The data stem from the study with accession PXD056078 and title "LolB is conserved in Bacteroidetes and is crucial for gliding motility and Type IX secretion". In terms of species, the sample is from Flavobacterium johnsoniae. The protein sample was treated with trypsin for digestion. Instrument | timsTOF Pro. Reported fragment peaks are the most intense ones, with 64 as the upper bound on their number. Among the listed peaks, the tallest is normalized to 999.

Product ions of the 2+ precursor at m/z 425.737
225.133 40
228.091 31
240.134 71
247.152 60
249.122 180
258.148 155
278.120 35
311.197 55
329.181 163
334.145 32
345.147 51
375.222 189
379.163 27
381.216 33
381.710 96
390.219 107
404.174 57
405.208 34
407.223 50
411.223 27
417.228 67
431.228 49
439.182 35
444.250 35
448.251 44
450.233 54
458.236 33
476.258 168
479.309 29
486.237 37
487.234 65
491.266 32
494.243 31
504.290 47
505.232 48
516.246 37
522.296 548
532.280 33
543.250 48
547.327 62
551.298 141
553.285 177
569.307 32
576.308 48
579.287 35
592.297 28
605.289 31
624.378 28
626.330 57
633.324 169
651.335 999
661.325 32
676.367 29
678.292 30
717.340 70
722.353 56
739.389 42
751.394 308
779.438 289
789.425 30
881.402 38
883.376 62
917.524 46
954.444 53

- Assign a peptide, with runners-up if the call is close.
  AKEFVEK - 0.85; alternatively something else - 0.15

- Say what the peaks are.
  258.148 y2-H2O, 329.181 b3, 375.222 y3, 381.216 y6-H2O^2, 381.710 y6-NH3^2, 390.219 y6^2, 417.228 p-NH3^2, 458.236 b4-H2O, 476.258 b4, 504.290 y4-H2O, 505.232 internal-EFVE, 522.296 y4, 633.324 y5-H2O, 651.335 y5, 779.438 y6

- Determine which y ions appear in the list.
  y3, y4, y5 and y6.